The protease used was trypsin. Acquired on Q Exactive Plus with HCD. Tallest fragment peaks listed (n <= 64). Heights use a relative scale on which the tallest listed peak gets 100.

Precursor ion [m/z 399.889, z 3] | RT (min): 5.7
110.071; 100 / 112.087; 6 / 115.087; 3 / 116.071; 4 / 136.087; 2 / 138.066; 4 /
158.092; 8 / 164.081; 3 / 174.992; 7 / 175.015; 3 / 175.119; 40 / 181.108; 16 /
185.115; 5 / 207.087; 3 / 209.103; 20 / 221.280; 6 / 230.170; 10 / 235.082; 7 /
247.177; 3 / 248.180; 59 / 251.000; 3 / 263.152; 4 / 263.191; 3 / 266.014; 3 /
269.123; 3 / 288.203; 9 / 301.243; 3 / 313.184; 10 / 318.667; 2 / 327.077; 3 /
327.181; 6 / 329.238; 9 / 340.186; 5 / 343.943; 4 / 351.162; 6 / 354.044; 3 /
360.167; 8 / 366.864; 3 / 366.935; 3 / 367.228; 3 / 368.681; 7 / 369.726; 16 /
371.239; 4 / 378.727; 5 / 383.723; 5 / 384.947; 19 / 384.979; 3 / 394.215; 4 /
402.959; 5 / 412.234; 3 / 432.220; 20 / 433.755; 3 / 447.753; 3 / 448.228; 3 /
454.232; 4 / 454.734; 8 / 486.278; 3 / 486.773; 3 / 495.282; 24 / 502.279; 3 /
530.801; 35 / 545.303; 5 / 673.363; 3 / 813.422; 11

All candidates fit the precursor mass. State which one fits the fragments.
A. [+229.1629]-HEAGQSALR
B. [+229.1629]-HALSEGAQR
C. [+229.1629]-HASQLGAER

Answer C: [+229.1629]-HASQLGAER. b and y ions matched in the spectrum: 3 for A, 2 for B and 10 for C.

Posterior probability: 99%
Assignments:
- H immonium, 110.071
- y1, 175.119
- y4, 432.220
- y8-H2O, 813.422
- cleaved tag, 230.170
- y1-NH3, 158.092
- R-NH3 immonium, 112.087
- b4++, 327.181
- b5++, 383.723
- y5, 545.303
- b3++, 263.152
- precursor-NH3+++, 394.215
- b6++, 412.234
- y6, 673.363
- b7++, 447.753
- b1, 367.228
- b4-NH3++, 318.667